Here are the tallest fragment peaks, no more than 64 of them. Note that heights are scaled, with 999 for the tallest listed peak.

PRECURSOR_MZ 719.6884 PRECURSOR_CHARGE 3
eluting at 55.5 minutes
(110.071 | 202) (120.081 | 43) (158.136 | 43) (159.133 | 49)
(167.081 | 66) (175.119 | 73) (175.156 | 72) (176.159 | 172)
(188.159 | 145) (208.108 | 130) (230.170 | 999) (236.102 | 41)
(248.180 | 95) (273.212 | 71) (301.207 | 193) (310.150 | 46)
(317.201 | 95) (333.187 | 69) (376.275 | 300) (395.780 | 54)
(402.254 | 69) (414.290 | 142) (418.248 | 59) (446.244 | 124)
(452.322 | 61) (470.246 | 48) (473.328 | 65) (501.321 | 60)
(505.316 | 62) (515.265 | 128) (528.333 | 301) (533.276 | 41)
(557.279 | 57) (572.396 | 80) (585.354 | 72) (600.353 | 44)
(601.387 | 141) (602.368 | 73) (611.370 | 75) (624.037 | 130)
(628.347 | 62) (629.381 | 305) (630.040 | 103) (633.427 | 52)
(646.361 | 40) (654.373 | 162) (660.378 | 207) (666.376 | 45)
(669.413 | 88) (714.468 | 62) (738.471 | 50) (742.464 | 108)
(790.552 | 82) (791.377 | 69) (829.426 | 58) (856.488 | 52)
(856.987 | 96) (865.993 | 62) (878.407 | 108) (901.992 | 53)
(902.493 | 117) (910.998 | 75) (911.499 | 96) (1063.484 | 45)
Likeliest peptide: [TMT6plex]-SESLS[Phospho]NC[Carbamidomethyl]S[Phospho]IGK[TMT6plex]K[TMT6plex] (85%)
Mods: a TMT 6/10/11-plex tag on the N-terminus, phosphorylation on S5, carbamidomethylation on C7, phosphorylation on S8, a TMT 6/10/11-plex tag on K11 and a TMT 6/10/11-plex tag on K12 | Calculated monoisotopic mass: 2156.0558 Da | Mass error: -5.8 ppm | Bonds covered: 7 of 11 | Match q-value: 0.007 | Protein match: Ankyrin repeat and SAM domain-containing protein 1A (ANKS1A, Q92625) | Organism: Homo sapiens | Precursor neutral mass: 2156.043 Da | Order taken from the database: S5-S8, G10-K11
Marked peaks:
230.170  intact tag
317.201  b1
376.275  y1
395.780  y3 2+
418.248  a2
446.244  b2
452.322  y4 2+
515.265  b3-H2O
533.276  b3
628.347  b4-H2O
646.361  b4
790.552  y3
829.426  b6-H3PO4

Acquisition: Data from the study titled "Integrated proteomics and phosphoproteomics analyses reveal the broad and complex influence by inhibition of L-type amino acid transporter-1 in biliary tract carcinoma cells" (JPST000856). Species of origin: Homo sapiens. Sample conditions: strain: KKU-100; material: biliary tract cancer cells; extract: IMAC phosphopeptide enrichment. The proteins were cleaved with trypsin. Acquired on Q Exactive.